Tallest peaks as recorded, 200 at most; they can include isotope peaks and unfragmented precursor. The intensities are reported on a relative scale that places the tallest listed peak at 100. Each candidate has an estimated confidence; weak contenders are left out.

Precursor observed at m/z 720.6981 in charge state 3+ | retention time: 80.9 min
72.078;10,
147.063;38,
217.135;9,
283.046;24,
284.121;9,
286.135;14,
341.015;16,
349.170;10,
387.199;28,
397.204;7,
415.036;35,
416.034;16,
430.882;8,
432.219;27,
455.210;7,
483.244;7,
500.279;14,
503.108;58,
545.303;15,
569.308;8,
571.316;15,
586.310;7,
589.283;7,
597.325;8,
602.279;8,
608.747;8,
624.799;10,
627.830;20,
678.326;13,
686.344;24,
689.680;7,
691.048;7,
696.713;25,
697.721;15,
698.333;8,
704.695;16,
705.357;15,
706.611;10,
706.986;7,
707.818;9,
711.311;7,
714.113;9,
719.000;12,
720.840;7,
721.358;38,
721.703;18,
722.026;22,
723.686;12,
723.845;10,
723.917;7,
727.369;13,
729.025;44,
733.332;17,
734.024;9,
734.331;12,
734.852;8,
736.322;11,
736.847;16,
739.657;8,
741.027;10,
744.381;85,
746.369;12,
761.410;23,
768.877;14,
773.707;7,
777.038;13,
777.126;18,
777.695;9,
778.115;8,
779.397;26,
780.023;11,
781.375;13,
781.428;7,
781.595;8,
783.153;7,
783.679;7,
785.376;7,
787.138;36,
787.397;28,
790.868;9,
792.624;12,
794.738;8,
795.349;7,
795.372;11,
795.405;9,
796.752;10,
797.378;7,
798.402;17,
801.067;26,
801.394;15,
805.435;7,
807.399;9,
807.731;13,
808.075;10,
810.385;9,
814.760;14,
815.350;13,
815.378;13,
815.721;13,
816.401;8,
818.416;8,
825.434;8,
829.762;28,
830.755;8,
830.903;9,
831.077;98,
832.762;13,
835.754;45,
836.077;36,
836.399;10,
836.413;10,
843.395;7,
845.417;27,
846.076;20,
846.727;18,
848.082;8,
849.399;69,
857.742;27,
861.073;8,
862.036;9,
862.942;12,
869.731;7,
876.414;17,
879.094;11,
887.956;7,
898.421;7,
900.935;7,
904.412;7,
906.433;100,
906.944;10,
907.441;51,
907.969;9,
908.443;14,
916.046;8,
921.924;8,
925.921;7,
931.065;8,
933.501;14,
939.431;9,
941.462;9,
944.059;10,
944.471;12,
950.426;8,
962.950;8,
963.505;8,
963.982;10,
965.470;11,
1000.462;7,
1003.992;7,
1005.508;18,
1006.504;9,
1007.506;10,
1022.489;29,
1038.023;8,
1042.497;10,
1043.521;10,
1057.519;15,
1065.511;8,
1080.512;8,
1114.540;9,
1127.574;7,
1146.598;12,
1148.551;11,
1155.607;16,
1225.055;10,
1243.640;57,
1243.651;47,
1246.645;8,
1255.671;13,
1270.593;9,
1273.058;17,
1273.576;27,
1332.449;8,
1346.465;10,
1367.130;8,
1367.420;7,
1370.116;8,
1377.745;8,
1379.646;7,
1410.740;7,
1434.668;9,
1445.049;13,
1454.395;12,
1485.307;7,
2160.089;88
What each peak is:
mz,ion
906.433,y(8)
2160.089,precursor
849.399,y(7)
907.441,y(8) 13C
387.199,y(3)
686.344,y(6)
1005.508,y(9)
1155.607,b(10)
571.316,y(5)
500.279,y(4)
908.443,y(8) 13C2
815.378,b(7)
1042.497,b(9)
963.982,y(17)-NH3²⁺
1007.506,y(18)-NH3²⁺
907.969,y(16)²⁺
1006.504,y(9) 13C
963.505,y(17)-H2O²⁺
1246.645,y(11)
797.378,b(7)-H2O
Likeliest peptide: ESELQEVVQLVGYDALPDR
Estimated probability: 99%
Calculated mass: 2159.0746 Da
Intensity explained: 18%
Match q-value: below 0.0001
Protein: A-type ATP synthase subunit A (atpA, A0A1N5S1F9)
Location: 464-482
Protein's organism: Cuniculiplasma divulgatum
Order taken from the database: E1-E3, L4-V7, P17-R19

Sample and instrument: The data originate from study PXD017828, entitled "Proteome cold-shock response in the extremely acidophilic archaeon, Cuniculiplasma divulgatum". The sample was obtained from Cuniculiplasma divulgatum. Conditions of this sample: strain: S5 (JCM 30642T); material: cells; medium: modified DSMZ medium 88. The digesting enzyme was trypsin.